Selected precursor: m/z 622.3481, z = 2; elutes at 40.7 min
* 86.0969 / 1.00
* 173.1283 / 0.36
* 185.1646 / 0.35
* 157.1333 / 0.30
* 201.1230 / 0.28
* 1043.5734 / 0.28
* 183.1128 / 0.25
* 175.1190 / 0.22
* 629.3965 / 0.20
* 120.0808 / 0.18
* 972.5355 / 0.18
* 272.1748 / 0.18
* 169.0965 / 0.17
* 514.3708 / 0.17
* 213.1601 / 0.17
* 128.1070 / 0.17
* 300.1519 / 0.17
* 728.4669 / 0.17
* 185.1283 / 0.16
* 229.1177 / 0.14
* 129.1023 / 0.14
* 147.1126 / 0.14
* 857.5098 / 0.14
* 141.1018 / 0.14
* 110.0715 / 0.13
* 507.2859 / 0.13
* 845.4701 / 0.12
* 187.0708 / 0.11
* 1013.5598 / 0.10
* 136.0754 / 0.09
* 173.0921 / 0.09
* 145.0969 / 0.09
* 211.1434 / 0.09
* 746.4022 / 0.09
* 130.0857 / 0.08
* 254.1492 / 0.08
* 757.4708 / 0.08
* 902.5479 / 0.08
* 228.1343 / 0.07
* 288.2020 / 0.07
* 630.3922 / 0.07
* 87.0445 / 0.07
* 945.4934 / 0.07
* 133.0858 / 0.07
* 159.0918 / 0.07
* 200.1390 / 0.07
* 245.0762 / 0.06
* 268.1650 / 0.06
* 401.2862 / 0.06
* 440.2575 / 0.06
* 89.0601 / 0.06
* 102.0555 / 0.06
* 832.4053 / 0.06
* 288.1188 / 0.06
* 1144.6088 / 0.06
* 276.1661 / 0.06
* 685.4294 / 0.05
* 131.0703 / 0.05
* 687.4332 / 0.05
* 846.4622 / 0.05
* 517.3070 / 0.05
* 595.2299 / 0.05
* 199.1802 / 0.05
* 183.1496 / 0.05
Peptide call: VTADEVDILLR
Conf.: high
Modified residues: none
Share of listed intensity explained: 47%
Cleavages seen: 9 of 10
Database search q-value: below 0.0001
Order not fixed by the main ion series: V1-T2
Marked peaks:
86.0969,immonium L/I
102.0555,immonium E
145.0969,int TA-28
173.0921,int TA
173.1283,a(2)
175.1190,y(1)
183.1128,b(2)-18
187.0708,int AD
201.1230,b(2)
229.1177,int EV
245.0762,int DE
254.1492,b(3)-18
288.1188,int TAD
288.2020,y(2)
401.2862,y(3)
514.3708,y(4)
629.3965,y(5)
728.4669,y(6)
857.5098,y(7)
972.5355,y(8)
1043.5734,y(9)

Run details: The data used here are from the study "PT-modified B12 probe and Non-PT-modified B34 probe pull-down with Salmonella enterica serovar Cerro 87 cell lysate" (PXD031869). In terms of species, the sample is from Salmonella enterica subsp. enterica serovar Cerro. Conditions of this sample: strain: Cerro 87; material: cell lysate pull-down; medium: LB; treatment: PT-modified DNA probe B12 pull-down. Proteolysis was carried out with trypsin. Instrument = Q Exactive.